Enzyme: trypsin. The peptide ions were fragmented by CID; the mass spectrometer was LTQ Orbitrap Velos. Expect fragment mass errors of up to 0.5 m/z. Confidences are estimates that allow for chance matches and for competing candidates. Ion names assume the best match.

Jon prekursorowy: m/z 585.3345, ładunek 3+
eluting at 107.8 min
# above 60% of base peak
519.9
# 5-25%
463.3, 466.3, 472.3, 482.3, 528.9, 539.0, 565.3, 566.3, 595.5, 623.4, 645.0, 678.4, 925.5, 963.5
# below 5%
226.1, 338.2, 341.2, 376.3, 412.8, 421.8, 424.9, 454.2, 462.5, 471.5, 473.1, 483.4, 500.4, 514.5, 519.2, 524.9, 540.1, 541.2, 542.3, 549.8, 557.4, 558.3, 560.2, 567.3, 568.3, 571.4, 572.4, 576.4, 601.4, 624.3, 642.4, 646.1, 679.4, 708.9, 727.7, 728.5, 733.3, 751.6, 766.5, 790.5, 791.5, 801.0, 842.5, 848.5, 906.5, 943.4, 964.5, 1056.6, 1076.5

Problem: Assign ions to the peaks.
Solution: 338.2 -> y2; 466.3 -> y3; 482.3 -> b6^2+; 539.0 -> b7^2+; 557.4 -> y9-H2O^2+; 565.3 -> y4; 595.5 -> b8^2+; 623.4 -> b3; 624.3 -> b3 isotope; 645.0 -> b9^2+; 678.4 -> y5; 679.4 -> y5 isotope; 790.5 -> b11^2+; 906.5 -> y7; 963.5 -> b6; 964.5 -> b6 isotope; 1076.5 -> b7

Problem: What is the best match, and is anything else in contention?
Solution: [TMT6plex]-VFFPQDLLVQYR - secure, 99%

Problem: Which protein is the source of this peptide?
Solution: Transcription elongation factor, mitochondrial (Tefm, Q5SSK3), residues 317 to 328.

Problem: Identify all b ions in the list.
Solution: b3, b6, b7, b8, b9 and b11.

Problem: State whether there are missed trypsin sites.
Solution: No missed sites.

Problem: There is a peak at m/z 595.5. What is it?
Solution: For m/z 595.5, the assignment is b8^2+: the first 8 residues (VFFPQDLL), charge 2+.